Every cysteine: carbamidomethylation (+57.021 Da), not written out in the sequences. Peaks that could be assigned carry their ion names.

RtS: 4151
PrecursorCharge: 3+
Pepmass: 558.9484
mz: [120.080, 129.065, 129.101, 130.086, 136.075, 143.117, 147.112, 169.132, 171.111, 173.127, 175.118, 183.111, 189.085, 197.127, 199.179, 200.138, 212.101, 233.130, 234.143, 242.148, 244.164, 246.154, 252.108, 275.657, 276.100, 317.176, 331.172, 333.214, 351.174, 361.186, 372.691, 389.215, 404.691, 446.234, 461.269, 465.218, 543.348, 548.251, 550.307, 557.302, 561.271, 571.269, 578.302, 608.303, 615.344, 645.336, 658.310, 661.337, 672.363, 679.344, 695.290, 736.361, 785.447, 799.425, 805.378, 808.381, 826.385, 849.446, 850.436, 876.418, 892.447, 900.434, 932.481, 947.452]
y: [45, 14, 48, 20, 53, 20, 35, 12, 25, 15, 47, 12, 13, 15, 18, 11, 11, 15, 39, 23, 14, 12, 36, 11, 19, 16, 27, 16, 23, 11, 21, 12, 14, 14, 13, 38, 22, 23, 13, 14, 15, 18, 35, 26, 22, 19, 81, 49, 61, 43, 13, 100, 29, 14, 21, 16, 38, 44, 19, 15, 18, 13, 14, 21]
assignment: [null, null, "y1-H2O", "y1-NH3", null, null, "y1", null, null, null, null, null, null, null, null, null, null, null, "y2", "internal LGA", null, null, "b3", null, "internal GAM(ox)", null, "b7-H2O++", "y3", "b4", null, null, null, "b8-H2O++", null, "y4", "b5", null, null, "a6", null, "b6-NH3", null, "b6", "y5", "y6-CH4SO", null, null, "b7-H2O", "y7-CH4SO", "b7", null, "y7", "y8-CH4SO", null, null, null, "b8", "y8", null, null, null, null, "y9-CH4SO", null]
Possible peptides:
1. GGHVNLTM(ox)LGAM(ox)QVSK, confident, 99%
PTMs: oxidation on M8 and oxidation on M12
Precursor error: +0.3 ppm
Matched intensity: 52%
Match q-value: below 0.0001
Protein match: Succinyl-CoA:3-ketoacid coenzyme A transferase 1, mitochondrial (Oxct1, Q9D0K2)
Protein's organism: Mus musculus
Measured neutral mass: 1673.823 Da
Residues the ladder does not order: G1-H3, G10-A11

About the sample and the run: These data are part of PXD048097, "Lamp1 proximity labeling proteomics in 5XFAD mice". Origin (species): Mus musculus. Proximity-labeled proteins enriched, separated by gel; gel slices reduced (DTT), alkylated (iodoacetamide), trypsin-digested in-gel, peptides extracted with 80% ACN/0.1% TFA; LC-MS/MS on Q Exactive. Sample details: treatment: proximity labeling with Lamp1 bait. Proteolysis was carried out with trypsin. The instrument in this experiment was Q Exactive; ions were fragmented by HCD.